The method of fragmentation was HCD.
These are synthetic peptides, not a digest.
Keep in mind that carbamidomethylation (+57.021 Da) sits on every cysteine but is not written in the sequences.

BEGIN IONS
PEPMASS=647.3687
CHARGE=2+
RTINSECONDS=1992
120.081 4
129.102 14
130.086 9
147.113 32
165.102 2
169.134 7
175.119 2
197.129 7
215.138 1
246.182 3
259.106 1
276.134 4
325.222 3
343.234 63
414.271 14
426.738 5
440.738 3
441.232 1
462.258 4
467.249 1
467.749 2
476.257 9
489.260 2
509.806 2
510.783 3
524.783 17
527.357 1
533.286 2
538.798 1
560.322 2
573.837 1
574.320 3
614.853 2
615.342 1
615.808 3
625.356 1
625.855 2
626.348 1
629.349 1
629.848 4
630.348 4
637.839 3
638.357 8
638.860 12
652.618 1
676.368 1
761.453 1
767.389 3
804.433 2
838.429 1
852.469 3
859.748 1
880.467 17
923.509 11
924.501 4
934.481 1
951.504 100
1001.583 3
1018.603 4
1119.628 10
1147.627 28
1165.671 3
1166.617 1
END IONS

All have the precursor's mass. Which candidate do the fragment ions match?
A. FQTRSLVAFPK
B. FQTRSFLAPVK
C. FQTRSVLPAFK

Option B. Match counts for b and y ions: 9 for A, 19 for B and 9 for C.

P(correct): 99%
Fragment annotation:
951.504 → b8
343.234 → y3
147.113 → y1
1147.627 → b10
880.467 → b7
524.783 → b9++
129.102 → y1-H2O
414.271 → y4
638.860 → parent-NH3++
923.509 → a8
1119.628 → a10
476.257 → b8++
130.086 → y1-NH3
638.357 → parent-H2O++
197.129 → int. PV
169.134 → int. PV-CO
276.134 → b2
1018.603 → y9
120.081 → imm F
852.469 → a7
767.389 → b6
325.222 → y3-H2O
574.320 → b10++
246.182 → y2
1001.583 → y9-NH3
440.738 → b7++
533.286 → b4
467.749 → b8-NH3++
509.806 → y9++
934.481 → b8-NH3
761.453 → y7
527.357 → y5
573.837 → y10++
259.106 → b2-NH3
467.249 → b8-H2O++